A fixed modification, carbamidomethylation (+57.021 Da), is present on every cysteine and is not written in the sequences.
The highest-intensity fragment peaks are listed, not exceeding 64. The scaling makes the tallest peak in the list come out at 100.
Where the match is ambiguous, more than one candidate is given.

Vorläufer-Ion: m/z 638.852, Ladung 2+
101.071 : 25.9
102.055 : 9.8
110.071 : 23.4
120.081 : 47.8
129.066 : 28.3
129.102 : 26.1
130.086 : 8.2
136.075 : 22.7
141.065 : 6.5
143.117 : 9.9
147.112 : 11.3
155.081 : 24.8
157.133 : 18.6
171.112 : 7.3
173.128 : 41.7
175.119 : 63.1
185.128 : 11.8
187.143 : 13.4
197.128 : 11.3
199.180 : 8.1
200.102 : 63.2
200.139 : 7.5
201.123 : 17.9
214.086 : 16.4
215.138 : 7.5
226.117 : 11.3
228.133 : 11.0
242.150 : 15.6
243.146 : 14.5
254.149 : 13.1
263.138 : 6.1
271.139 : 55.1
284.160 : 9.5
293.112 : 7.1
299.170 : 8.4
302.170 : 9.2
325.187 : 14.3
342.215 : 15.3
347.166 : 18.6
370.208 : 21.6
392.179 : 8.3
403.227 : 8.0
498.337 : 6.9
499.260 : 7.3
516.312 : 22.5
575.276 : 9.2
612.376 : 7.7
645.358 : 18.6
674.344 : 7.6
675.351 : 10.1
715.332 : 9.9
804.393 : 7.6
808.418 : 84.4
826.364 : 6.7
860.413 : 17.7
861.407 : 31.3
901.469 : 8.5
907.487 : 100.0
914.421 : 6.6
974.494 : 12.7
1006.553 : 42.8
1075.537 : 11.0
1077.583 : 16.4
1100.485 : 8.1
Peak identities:
y1 175.119
y3 403.227
y4 516.312
y5 645.358
y6 808.418
y7 907.487
y8 1006.553
y9 1077.583
b2 129.066
b3 200.102
b4 271.139
b5 370.208
a2 101.071
a4 243.146
a5 342.215
int AV-CO 143.117
int AV 171.112
int AAV 242.150
int VY 263.138
int YE 293.112
int VYE 392.179
imm E 102.055
imm Y 136.075
Match: GAAAVVYEIIDR
Assignment confidence: 90%
Modified residues: none
Calculated monoisotopic mass: 1275.6823 Da
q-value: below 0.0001
Neutral mass: 1275.689 Da
Order not fixed by the main ion series: G1-A2, I10-D11
Another precursor seems to contribute: SLTLGEVLDGDR, charge 2, m/z 637.83; its peaks: b2 201.123, b3 302.170, y3 347.166, y5 575.276, y6 674.344, y8 860.413

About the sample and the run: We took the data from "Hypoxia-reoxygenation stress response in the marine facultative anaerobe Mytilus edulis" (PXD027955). Source species: Mytilus edulis. Conditions of this sample: material: digestive gland mitochondria; extract: phosphoprotein enrichment; treatment: normoxic control. Enzyme used for proteolysis: trypsin. MS/MS acquired on Q Exactive.